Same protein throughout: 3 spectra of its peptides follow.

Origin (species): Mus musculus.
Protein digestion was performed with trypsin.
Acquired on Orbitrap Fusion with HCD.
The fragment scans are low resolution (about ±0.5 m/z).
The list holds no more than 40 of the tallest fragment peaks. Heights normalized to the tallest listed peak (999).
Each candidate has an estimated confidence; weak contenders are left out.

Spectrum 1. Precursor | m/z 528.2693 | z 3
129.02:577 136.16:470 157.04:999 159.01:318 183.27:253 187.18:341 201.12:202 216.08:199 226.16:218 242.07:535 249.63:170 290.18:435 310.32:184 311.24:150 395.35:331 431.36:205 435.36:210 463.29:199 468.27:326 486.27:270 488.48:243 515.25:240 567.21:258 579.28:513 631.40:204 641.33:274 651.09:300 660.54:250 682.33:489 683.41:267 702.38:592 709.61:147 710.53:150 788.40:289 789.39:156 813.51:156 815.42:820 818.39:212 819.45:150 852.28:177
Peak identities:
mz,ion
310.32,y(2)+
468.27,y(4)+
567.21,y(5)+
682.33,y(6)+
431.36,b(4)+
788.40,b(7)+
129.02,y(1)-H2O+
641.33,b(6)-H2O+
631.40,a(6)+
216.08,b(2)+ or b(4)++
136.16,imm(Y)
683.41,y(6)+ M+1
789.39,b(7)+ M+1
Rank 1: KSQSIDEIDVGTYK - 0.99

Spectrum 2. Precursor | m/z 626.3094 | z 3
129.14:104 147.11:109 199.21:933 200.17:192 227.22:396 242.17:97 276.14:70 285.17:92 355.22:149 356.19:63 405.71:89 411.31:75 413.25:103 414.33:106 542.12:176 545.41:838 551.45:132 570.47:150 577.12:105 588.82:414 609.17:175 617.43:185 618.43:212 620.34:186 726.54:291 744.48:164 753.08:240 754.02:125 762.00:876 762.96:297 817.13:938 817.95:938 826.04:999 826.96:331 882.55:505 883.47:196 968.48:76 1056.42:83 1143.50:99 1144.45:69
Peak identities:
mz,ion
147.11,y(1)+
276.14,y(2)+
413.25,y(3)+
542.12,y(4)+
405.71,y(6)++
1056.42,y(8)+
1143.50,y(9)+
726.54,y(12)++
762.00,y(13)++
826.04,y(14)++
882.55,y(15)++
588.82,y(15)+++
227.22,b(2)+
355.22,b(3)+
411.31,b(8)++
968.48,b(9)+
129.14,y(1)-H2O+
753.08,y(13)-H2O++
199.21,a(2)+
620.34,p-H2O+++
1144.45,y(9)+ M+1
Rank 1: ILQANGHSFVHMEHEK - 0.99

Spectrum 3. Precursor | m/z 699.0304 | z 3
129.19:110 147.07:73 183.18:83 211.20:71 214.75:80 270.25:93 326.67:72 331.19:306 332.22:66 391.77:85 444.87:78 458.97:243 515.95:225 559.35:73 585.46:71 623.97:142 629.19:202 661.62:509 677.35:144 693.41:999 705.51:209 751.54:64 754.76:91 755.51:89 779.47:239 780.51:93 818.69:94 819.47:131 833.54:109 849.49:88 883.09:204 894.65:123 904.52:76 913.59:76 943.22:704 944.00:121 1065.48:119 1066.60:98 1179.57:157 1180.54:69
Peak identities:
mz,ion
147.07,y(1)+
331.19,y(3)+
849.49,y(7)+
1065.48,y(9)+
1179.57,y(10)+
913.59,y(16)++
270.25,b(2)+
779.47,b(7)+
458.97,b(8)++
515.95,b(9)++
559.35,b(10)++
623.97,b(11)++
705.51,b(12)++
754.76,b(13)++
883.09,b(15)++
904.52,y(16)-H2O++
751.54,a(7)+
129.19,a(1)+ or y(1)-H2O+
693.41,p-H2O+++
780.51,b(7)+ M+1
1066.60,y(9)+ M+1
1180.54,y(10)+ M+1
Rank 1: RIPPPFAHNSEYVQQPSK - 0.99

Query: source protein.
Leucine-rich repeat-containing protein 7 (Lrrc7, Q80TE7).

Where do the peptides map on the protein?
KSQSIDEIDVGTYK (946-959), RIPPPFAHNSEYVQQPSK (1047-1064), ILQANGHSFVHMEHEK (1453-1468).

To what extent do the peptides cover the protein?
3% of the sequence (48 out of 1490 residues).